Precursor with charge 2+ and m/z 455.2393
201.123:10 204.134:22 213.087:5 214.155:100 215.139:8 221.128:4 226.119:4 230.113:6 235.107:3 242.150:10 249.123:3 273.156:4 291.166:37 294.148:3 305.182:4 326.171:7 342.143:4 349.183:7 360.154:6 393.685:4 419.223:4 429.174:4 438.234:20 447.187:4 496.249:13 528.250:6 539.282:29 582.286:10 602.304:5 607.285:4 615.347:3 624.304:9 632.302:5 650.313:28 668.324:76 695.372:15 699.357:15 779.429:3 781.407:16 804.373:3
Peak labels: {"204.134": "y2 +GK", "291.166": "y3 +S", "438.234": "y4 +F", "539.282": "y5 +T", "668.324": "y6 +E", "781.407": "y7 +I", "242.150": "b2 +[+57.0215]-AI", "273.156": "y3-H2O", "650.313": "y6-H2O", "214.155": "a2", "221.128": "internal-TF-CO", "235.107": "internal-FS", "249.123": "internal-TF"}
Top hit: [+57.0215]-AIETFSGK
Probability correct: 90%
Also possible: none in contention
Formula: C40H64N10O14
Precursor error: +4.1 ppm
Share of listed intensity explained: 67%
Cleavages seen: 6 of 7
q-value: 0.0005
Source protein: Insulin-like growth factor 2 mRNA-binding protein 1 (IGF2BP1, Q9NZI8)
Protein positions: 53-60
Species: Homo sapiens
Observed mass: 908.464 Da
Order not shown by the fragments: G7-K8

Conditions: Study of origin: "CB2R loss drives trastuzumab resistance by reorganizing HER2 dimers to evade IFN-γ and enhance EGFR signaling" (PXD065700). The material is from Homo sapiens. Experimental condition: strain: HEK293T; material: cells; genotype: wild type. The peptides come from proteins digested with trypsin. The peptide ions were fragmented by HCD; the mass spectrometer was Q Exactive.